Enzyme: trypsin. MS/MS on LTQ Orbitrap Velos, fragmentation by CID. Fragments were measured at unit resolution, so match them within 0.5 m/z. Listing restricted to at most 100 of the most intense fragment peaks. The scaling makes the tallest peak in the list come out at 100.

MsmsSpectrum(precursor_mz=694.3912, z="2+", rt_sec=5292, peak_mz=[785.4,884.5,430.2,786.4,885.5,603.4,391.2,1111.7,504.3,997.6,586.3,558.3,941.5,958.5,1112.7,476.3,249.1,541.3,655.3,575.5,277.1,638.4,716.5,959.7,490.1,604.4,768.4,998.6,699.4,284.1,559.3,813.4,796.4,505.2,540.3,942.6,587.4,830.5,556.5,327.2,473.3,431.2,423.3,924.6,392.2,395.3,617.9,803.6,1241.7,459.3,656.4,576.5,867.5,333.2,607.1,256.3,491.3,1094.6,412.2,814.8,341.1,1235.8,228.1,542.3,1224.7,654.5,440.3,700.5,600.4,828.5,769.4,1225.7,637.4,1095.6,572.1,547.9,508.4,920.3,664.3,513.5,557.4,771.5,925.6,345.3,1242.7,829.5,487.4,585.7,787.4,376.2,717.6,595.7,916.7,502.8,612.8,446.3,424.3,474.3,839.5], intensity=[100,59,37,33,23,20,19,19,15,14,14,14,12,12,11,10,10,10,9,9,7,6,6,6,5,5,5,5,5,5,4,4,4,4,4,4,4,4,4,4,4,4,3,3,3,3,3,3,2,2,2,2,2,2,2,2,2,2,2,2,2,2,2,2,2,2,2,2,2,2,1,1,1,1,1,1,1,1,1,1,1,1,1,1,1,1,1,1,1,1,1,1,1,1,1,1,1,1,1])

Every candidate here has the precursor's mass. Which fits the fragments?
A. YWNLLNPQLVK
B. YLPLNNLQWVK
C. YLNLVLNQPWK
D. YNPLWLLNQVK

Answer C: YLNLVLNQPWK. b and y ion matches: 5 for A, 9 for B, 18 for C and 4 for D.

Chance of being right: 99%
Matched peaks: a2 249.1, b2 277.1, y2 333.2, b3 391.2, b3 isotope 392.2, y3-H2O 412.2, y3 430.2, y3 isotope 431.2, a4 476.3, b4 504.3, b4 isotope 505.2, y4-H2O 540.3, y4-NH3 541.3, y4-NH3 isotope 542.3, y9²⁺ 556.5, y4 558.3, y4 isotope 559.3, b5-NH3 586.3, b5-NH3 isotope 587.4, b5 603.4, b5 isotope 604.4, y5-NH3 655.3, y5-NH3 isotope 656.4, b6-NH3 699.4, b6-NH3 isotope 700.5, b6 716.5, b6 isotope 717.6, y6-NH3 768.4, y6-NH3 isotope 769.4, y6 785.4, y6 isotope 786.4, b7-NH3 813.4, b7 830.5, y7-NH3 867.5, y7 884.5, y7 isotope 885.5, b8-NH3 941.5, b8-NH3 isotope 942.6, b8 958.5, b8 isotope 959.7, y8 997.6, y8 isotope 998.6, y9-NH3 1094.6, y9-NH3 isotope 1095.6, y9 1111.7, y9 isotope 1112.7, b10 1241.7, b10 isotope 1242.7